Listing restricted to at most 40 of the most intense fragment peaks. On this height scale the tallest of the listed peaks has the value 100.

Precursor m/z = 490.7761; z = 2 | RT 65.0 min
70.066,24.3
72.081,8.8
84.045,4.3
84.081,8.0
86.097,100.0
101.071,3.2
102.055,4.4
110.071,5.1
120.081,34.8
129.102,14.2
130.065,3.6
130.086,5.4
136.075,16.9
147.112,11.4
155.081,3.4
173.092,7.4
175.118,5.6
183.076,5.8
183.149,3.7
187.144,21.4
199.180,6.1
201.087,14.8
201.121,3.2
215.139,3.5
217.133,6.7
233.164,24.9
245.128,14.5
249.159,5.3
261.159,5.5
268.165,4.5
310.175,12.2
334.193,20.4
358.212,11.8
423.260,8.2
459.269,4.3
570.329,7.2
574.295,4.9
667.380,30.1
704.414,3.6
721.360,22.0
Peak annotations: 70.066 imm. P, 84.045 imm. E-H2O, 84.081 imm. K-NH3, 86.097 imm. L/I, 102.055 a1+, 120.081 imm. F, 129.102 y1-H2O+, 130.086 y1-NH3+, 136.075 imm. Y, 147.112 y1+, 173.092 a2+, 183.076 b2-H2O+, 201.087 b2+, 217.133 internal PF-CO, 233.164 internal FI-CO, 245.128 internal PF, 261.159 internal FI, 310.175 y2+, 334.193 y5++, 358.212 internal IPF, 423.260 y3+, 570.329 y4+, 667.380 y5+
Ranked matches:
  EAIPFIYK (near certain, 99%)
Modified residues: none; Formula: C49H73N9O12; Share of listed intensity explained: 78%; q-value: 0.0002; From protein: Leucine-rich PPR motif-containing protein, mitochondrial (A0A7M7LV84); Protein positions: 322-329; Taxon: Nasonia vitripennis; Residues the ladder does not order: E1-A2

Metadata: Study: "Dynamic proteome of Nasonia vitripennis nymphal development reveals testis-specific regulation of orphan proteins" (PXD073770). Origin (species): Nasonia vitripennis. Enzyme: trypsin. Instrument for these spectra: Q Exactive HF.